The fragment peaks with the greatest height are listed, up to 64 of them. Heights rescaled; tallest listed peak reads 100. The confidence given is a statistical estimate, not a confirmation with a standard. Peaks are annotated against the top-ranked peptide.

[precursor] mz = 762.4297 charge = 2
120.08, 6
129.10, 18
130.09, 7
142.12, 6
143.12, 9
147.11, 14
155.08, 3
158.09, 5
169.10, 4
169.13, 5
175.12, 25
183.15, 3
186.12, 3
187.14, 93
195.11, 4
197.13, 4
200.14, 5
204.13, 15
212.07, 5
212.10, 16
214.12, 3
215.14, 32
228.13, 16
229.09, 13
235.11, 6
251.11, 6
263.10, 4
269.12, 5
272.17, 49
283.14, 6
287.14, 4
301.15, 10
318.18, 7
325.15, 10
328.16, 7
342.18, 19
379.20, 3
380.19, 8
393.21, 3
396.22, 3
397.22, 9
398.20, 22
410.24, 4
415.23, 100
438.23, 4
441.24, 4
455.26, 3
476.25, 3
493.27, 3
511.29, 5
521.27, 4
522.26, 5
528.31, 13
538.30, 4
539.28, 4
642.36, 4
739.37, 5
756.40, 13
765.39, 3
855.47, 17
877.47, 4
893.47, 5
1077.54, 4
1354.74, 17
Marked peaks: y1-H2O = 129.10 | y1-NH3 = 130.09 | y1 = 147.11 | y2-H2O = 186.12 | a2 = 187.14 | b2-H2O = 197.13 | int(LN-CO) = 200.14 | y2 = 204.13 | int(PN) = 212.10 | int(VN) = 214.12 | b2 = 215.14 | int(LN) = 228.13 | int(NN) = 229.09 | int(PNG) = 269.12 | y3-NH3 = 301.15 | y3 = 318.18 | int(VNN) = 328.16 | int(LNN) = 342.18 | y4-NH3 = 398.20 | y4 = 415.23 | int(NNLV) = 441.24 | int(ILNN) = 455.26 | y5-NH3 = 511.29 | y5 = 528.31 | b5-H2O = 538.30 | b5-NH3 = 539.28 | y6 = 642.36 | y7-NH3 = 739.37 | y7 = 756.40 | y8 = 855.47
Likeliest peptide: TILNNLVNNLPNGK [99%]
Explained intensity: 66%
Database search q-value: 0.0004
From protein: Ribosomal RNA small subunit methyltransferase A (rsmA, A0A0B6A743)
Protein positions: 238-251
Organism: Priestia megaterium
Order taken from the database: T1-I2, L3-L6

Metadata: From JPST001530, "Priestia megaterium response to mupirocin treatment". Source species: Priestia megaterium NBRC 15308 = ATCC 14581. The sample: strain: NBRC 15308 (ATCC 14581). Proteins were digested with trypsin. Measured on Q Exactive.